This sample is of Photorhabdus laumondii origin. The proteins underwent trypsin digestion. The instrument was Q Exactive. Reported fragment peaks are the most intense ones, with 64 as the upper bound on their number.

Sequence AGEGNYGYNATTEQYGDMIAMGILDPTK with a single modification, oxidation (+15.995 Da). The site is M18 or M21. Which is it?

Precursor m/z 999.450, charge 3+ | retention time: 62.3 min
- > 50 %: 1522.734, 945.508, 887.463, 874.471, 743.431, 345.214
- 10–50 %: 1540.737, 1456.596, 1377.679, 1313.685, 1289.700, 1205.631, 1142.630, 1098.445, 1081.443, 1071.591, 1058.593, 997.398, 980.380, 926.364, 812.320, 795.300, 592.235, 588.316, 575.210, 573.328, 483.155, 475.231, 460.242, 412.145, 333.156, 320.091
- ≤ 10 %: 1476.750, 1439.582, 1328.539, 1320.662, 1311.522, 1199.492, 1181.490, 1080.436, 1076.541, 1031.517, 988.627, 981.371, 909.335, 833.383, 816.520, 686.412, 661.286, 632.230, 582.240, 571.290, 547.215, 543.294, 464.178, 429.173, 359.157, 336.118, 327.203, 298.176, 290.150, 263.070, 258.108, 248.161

Placement on M18 fits y8 at 874.471, y9 at 945.508 and y10 at 1058.593; placement on M21 does not. Position of the modification: M18. Written out: AGEGNYGYNATTEQYGDM[Oxidation]IAMGILDPTK.

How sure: confident, 99%
Peak labels: y3 = 345.214, y9 = 945.508, y14-H2O = 1522.734, y7 = 743.431, y8 = 874.471, y4 = 460.242, y13 = 1377.679, y10 = 1058.593, y5 = 573.328, y13-CH4SO = 1313.685, internal GDM[Oxidation] = 320.091, b10 = 997.398, y14 = 1540.737, b8-NH3 = 795.300, b10-NH3 = 980.380, b14 = 1456.596, b6-NH3 = 575.210, b6 = 592.235, b5-NH3 = 412.145, b9 = 926.364, internal YGDM[Oxidation] = 483.155, b8 = 812.320, y11 = 1205.631, b11 = 1098.445, b13 = 1328.539, y6 = 686.412, y14-CH4SO = 1476.750, b3 = 258.108, b14-NH3 = 1439.582, b7-NH3 = 632.230, y12 = 1320.662, internal DM[Oxidation] = 263.070, internal TEQ = 359.157, y3-H2O = 327.203, y2 = 248.161, b12-H2O = 1181.490, b10-NH3 13C = 981.371, b12 = 1199.492, internal YGD = 336.118, b5 = 429.173, b9-NH3 = 909.335, b13-NH3 = 1311.522, internal EGNY = 464.178, b11-H2O = 1080.436